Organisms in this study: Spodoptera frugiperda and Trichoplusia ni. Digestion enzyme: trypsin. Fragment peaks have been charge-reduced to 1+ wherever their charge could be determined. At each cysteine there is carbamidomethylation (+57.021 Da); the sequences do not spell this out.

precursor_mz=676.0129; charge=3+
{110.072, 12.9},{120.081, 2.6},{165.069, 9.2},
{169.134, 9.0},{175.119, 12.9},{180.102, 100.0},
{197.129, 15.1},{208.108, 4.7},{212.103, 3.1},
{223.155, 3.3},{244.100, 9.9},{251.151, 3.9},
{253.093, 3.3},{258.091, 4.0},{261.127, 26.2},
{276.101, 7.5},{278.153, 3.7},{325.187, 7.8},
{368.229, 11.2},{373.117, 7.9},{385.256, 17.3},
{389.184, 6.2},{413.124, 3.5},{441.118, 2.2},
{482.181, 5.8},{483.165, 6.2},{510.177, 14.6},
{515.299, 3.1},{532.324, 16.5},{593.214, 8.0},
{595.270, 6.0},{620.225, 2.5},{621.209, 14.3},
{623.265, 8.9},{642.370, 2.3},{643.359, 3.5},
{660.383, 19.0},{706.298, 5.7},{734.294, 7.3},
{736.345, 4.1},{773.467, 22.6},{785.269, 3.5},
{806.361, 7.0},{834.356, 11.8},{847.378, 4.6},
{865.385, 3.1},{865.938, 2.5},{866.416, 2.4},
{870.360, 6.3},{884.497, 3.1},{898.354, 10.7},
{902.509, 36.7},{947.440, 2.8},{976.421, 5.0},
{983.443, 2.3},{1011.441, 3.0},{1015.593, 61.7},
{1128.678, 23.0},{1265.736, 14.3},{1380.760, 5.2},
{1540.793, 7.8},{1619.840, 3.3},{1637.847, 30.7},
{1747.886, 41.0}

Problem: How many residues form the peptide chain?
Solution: 16 residues.

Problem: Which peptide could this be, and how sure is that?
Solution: LM(ox)QPCDHIIEIQFPLR
Assignment confidence: almost certain

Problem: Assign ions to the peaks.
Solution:
  110.072 imm H
  120.081 imm F
  175.119 y1
  197.129 b2-CH4SO
  223.155 internal HI-CO
  251.151 internal HI
  253.093 internal DH
  258.091 internal PC
  261.127 b2
  276.101 internal M(ox)Q
  325.187 b3-CH4SO
  368.229 y3-NH3
  373.117 internal PCD
  385.256 y3
  389.184 b3
  413.124 internal CDH
  510.177 internal PCDH
  515.299 y4-NH3
  532.324 y4
  623.265 internal PCDHI
  643.359 y5-NH3
  660.383 y5
  736.345 internal PCDHII
  773.467 y6
  834.356 b7-CH4SO
  870.360 a7
  884.497 y7-H2O
  898.354 b7
  902.509 y7
  947.440 b8-CH4SO
  983.443 a8
  1011.441 b8
  1015.593 y8
  1128.678 y9
  1265.736 y10
  1380.760 y11
  1540.793 y12
  1619.840 y13-H2O
  1637.847 y13
  1747.886 y14-H2O